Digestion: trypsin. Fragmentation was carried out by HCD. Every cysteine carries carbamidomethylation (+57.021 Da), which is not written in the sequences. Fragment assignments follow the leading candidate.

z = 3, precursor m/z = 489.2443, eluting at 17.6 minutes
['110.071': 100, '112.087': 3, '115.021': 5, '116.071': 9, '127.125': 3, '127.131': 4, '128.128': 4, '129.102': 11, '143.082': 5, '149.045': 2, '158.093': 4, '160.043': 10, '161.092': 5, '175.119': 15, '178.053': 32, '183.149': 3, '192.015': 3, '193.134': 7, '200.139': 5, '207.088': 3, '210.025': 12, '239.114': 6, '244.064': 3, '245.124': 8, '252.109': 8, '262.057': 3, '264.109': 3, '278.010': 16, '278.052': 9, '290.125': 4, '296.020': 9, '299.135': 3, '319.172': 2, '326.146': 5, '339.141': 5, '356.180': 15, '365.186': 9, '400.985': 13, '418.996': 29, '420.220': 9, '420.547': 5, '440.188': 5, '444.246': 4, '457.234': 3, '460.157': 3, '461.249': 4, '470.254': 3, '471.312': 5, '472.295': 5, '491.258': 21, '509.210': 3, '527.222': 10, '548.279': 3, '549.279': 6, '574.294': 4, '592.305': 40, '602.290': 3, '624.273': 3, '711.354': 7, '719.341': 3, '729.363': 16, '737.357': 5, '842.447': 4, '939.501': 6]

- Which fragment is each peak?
  175.119 → y1+
319.172 → y3+
420.220 → y4+
491.258 → y5+
592.305 → y6+
729.363 → y7+
365.186 → y7++
842.447 → y8+
939.501 → y9+
470.254 → y9++
326.146 → b3+
440.188 → b4+
527.222 → b5+
624.273 → b6+
737.357 → b7+
158.093 → y1-NH3+
245.124 → y2-NH3+
574.294 → y6-H2O+
711.354 → y7-H2O+
356.180 → y7-H2O++
461.249 → y9-H2O++
509.210 → b5-H2O+
719.341 → b7-H2O+
161.092 → a2+
239.114 → int TH
252.109 → int HN
299.135 → int NSP
339.141 → int HNS
110.071 → imm. H
112.087 → imm. R-NH3

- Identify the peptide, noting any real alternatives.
  * STHNSPIHTATGSR 99%

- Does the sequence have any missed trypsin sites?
  No, none.

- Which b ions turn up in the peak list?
  b3, b4, b5, b6 and b7.

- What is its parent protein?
  Isoform 2 of C2 domain-containing protein 5 (C2cd5, Q7TPS5-2, Mus musculus), residues 280 to 293 (not unique: other genes encoding it, 1).